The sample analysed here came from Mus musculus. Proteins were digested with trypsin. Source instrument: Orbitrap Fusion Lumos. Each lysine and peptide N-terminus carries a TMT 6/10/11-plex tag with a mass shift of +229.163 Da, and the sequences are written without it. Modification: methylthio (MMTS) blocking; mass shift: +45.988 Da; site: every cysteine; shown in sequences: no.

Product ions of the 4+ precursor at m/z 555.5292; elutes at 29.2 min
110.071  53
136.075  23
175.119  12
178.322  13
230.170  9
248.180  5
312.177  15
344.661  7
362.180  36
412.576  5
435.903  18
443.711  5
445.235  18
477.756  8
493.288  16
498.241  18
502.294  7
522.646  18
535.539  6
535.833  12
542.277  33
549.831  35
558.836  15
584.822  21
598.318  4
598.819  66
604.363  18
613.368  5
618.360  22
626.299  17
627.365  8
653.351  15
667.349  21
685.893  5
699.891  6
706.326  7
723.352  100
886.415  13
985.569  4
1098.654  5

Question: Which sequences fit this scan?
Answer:
  S[+79.9663]KAEELHYPQGEHR, almost certain, 99%

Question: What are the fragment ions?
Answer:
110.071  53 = Imm-H
136.075  23 = Imm-Y
175.119  12 = y1
178.322  13 = unassigned
230.170  9 = intact tag
248.180  5 = unassigned
312.177  15 = y2
344.661  7 = unassigned
362.180  36 = y6 2+
412.576  5 = unassigned
435.903  18 = unassigned
443.711  5 = y7 2+
445.235  18 = b7 3+
477.756  8 = b4 2+
493.288  16 = b5-H3PO4 2+
498.241  18 = y4
502.294  7 = unassigned
522.646  18 = unassigned
535.539  6 = unassigned
535.833  12 = unassigned
542.277  33 = b5 2+
549.831  35 = b6-H3PO4 2+
558.836  15 = unassigned
584.822  21 = unassigned
598.318  4 = unassigned
598.819  66 = b6 2+
604.363  18 = unassigned
613.368  5 = unassigned
618.360  22 = b7-H3PO4 2+
626.299  17 = y5
627.365  8 = unassigned
653.351  15 = unassigned
667.349  21 = b7 2+
685.893  5 = unassigned
699.891  6 = b8-H3PO4 2+
706.326  7 = y6-NH3
723.352  100 = y6
886.415  13 = y7
985.569  4 = b5-H3PO4
1098.654  5 = b6-H3PO4

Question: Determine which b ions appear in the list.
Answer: b4, b5, b6 and b7.